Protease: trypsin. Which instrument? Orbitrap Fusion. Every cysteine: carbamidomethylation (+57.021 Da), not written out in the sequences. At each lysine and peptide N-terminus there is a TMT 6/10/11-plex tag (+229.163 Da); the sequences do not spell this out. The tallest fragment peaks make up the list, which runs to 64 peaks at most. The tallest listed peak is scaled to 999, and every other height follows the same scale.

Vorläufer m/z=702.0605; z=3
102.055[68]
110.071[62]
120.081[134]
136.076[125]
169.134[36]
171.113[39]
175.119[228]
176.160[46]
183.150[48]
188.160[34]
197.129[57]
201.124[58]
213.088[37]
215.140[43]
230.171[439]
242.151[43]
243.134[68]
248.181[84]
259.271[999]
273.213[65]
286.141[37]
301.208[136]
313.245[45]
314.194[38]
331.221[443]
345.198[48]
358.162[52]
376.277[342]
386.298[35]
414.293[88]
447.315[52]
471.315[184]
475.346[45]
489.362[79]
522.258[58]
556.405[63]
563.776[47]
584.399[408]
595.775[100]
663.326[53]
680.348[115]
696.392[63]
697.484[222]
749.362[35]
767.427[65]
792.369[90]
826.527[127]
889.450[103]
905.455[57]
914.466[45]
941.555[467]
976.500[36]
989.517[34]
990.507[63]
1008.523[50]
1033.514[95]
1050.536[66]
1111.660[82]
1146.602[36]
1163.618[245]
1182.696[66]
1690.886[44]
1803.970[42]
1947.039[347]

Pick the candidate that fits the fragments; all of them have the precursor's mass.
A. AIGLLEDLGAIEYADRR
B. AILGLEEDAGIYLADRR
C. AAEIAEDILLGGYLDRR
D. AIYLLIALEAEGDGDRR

The answer is A, AIGLLEDLGAIEYADRR.

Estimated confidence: 99%
Labelled peaks:
175.119,y1
331.221,y2
680.348,y5
1050.536,y9
1163.618,y10
1690.886,y15
1803.970,y16
301.208,b1
414.293,b2
471.315,b3
584.399,b4
697.484,b5
826.527,b6
941.555,b7
1111.660,b9
1182.696,b10
314.194,y2-NH3
663.326,y5-NH3
792.369,y6-NH3
905.455,y7-NH3
1033.514,y9-NH3
1146.602,y10-NH3
273.213,a1
386.298,a2
556.405,a4
696.392,prec-NH3³⁺
171.113,int. IG
215.140,int. LE-CO
242.151,int. LGA
243.134,int. LE
286.141,int. DLG
358.162,int. LED
102.055,imm E
136.076,imm Y
230.171,whole tag